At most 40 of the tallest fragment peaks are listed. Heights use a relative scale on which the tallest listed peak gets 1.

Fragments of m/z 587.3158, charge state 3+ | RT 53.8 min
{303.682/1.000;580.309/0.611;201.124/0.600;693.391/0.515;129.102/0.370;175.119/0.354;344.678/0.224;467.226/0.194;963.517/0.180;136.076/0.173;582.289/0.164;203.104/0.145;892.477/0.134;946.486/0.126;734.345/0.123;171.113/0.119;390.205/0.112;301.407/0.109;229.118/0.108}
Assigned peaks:
y1 +R 175.119
y3 +YE 467.226
y4 +L 580.309
y5 +I 693.391
y7 +AQ 892.477
y8 +A 963.517
y8-NH3 946.486
b5-NH3 582.289
b7-H2O^2+ 390.205
Imm-Y 136.076
Sequences that fit:
1. KENLNPTAAQILYER (fairly confident)
Molecular formula: C77H126N22O25 | Calculated mass: 1758.9264 Da | Precursor mass error: -0.5 ppm | Explained intensity: 48% | Backbone bonds with an ion: 6 of 14 | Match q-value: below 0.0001 | Source protein: Single-stranded-DNA-specific exonuclease RecJ (recJ, A0AAX1K3K9) | Position in protein: 25-39 | Neutral mass: 1758.926 Da | Residues whose order the peaks leave open: K1-T7, A9-Q10, Y13-E14

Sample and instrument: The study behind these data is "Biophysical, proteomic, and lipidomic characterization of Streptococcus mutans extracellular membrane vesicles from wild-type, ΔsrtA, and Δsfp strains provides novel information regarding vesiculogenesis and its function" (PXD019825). Organism(s): Streptococcus mutans serotype C. Recorded for this sample: material: cytoplasmic membrane; medium: Terleckyj defined medium; genotype: wild type. The protease used was trypsin. For these measurements the instrument was Q Exactive HF.